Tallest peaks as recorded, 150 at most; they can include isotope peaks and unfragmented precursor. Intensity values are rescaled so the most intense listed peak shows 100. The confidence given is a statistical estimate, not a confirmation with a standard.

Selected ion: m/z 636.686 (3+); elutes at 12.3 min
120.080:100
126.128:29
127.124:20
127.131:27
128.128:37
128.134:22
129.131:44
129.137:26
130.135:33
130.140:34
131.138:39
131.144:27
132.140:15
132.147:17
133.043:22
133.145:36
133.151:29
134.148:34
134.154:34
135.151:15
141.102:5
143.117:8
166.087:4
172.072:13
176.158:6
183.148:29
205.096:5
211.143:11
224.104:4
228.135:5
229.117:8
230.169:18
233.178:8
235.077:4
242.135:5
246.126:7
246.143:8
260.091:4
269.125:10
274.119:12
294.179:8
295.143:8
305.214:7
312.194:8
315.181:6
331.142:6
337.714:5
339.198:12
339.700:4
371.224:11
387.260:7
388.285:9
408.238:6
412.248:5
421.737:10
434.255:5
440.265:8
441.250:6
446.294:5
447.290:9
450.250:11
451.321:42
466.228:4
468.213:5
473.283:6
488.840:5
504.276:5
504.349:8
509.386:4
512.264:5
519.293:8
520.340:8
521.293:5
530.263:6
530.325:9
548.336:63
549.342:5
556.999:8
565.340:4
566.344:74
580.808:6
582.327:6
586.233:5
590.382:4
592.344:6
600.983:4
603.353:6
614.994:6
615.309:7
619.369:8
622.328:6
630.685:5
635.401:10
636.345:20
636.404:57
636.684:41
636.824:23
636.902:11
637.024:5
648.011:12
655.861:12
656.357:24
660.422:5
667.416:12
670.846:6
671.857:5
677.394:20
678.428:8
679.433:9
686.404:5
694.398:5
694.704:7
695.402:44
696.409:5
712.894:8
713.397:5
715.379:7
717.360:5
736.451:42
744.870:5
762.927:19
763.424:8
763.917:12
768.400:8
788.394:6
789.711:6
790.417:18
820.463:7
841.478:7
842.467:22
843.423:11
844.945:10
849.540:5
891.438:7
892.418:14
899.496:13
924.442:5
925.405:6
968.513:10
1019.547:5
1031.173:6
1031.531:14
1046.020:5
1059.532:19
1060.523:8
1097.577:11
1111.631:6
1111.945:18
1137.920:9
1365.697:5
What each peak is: 120.080 is imm. F, 126.128 is tag reporter, 127.124 is tag reporter, 127.131 is tag reporter, 128.128 is tag reporter, 128.134 is tag reporter, 129.131 is tag reporter, 129.137 is tag reporter, 130.135 is tag reporter, 130.140 is tag reporter, 131.138 is tag reporter, 131.144 is tag reporter, 132.140 is tag reporter, 132.147 is tag reporter, 133.043 is imm. C(cam), 133.145 is tag reporter, 133.151 is tag reporter, 134.148 is tag reporter, 134.154 is tag reporter, 135.151 is tag reporter, 205.096 is internal FG, 229.117 is internal ID, 295.143 is internal FF, 305.214 is tag ion, 331.142 is internal GC(cam)I, 447.290 is b2, 451.321 is y1, 520.340 is a3, 530.325 is b3-18, 548.336 is b3, 549.342 is b3 M+1, 566.344 is y2, 630.685 is prec-18(3+), 667.416 is a4, 677.394 is b4-18, 679.433 is y3, 695.402 is b4, 696.409 is b4 M+1, 736.451 is y4, 842.467 is b5, 849.540 is y5, 899.496 is b6, 1031.531 is a7, 1059.532 is b7
Best candidate: (tmtpro)-AATFFGC(cam)IGIDK(tmtpro)
Probability correct: 0.99
Modified residues: a TMTpro tag on the N-terminus, carbamidomethylation on C7 and a TMTpro tag on K12 | Molecular formula: C75[13C]14H140N16[15N]4O23S | Monoisotopic mass: 1907.0472 Da | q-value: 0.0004 | Taxon: Homo sapiens | Neutral mass: 1907.036 Da

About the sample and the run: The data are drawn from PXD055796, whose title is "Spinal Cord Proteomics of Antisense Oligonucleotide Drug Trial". Derived from Homo sapiens. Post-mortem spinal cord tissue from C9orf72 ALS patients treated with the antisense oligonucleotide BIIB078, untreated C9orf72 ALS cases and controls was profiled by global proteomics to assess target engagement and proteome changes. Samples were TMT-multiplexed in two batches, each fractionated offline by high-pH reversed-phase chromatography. Sample details: run type: fraction series; material: spinal cord tissue; extract: high-pH reversed-phase peptide fraction; fraction: 28. The sample was digested using trypsin. How were the spectra acquired? On Orbitrap Astral, using HCD.